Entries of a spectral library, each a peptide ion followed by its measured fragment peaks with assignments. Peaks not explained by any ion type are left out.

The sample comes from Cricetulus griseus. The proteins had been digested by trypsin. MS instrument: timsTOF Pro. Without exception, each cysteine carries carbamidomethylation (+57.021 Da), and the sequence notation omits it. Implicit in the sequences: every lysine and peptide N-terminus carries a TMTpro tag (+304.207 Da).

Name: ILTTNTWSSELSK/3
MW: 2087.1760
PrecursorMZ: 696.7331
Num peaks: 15
159.093 999 imm(W)
418.302 108 b1
451.320 69 y1
531.381 189 b2
538.352 273 y2
632.431 80 b3
651.438 264 y3
715.464 67 b4-H2O
733.479 160 b4
780.483 56 y4
847.525 140 b5
867.508 48 y5
930.554 85 b6-H2O
948.571 82 b6
954.543 111 y6
Est. probability: 0.99

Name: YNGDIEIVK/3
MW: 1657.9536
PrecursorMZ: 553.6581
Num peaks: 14
136.077 306 imm(Y)
305.213 54 whole tag
451.318 291 y1
468.277 183 b1
550.387 295 y2
582.319 106 b2
639.342 54 b3
663.472 58 y3
737.333 68 b4-NH3
754.368 999 b4
792.522 38 y4
839.452 52 a5
867.449 105 b5
996.491 61 b6
Est. probability: 0.99

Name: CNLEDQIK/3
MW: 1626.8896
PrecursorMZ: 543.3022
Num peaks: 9
437.250 101 a1
451.319 577 y1
465.245 363 b1
551.290 186 a2
564.401 252 y2
579.286 999 b2
664.377 216 a3
692.372 325 b3
936.438 165 b5
Est. probability: 0.99